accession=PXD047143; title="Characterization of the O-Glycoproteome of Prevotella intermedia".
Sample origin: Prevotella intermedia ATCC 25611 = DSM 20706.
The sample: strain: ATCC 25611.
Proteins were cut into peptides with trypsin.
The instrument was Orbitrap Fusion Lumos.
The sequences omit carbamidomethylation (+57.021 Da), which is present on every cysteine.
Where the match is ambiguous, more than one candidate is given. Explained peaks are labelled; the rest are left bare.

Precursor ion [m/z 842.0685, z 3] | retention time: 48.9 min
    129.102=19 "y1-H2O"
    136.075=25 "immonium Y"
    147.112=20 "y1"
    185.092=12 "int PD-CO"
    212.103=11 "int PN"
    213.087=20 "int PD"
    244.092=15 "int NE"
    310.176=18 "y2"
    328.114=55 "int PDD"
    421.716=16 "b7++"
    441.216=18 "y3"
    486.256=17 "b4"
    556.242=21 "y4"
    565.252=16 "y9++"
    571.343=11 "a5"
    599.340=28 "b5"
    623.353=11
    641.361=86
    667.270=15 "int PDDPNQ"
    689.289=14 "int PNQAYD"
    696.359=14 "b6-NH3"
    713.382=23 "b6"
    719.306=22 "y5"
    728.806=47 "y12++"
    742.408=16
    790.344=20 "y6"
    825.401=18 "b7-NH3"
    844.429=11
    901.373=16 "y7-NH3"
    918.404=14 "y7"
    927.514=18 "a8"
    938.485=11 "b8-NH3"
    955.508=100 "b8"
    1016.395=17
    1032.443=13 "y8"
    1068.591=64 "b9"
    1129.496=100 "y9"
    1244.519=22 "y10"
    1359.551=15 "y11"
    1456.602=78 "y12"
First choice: KEDLLNEIIPDDPNQAYDMYK
Estimated confidence: confident
PTMs: none; Elemental formula: C111H170N26O39S; Theoretical neutral mass: 2523.1839 Da; Intensity explained: 87%; Bonds covered: 17 of 20; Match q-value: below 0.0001; Neutral mass: 2523.184 Da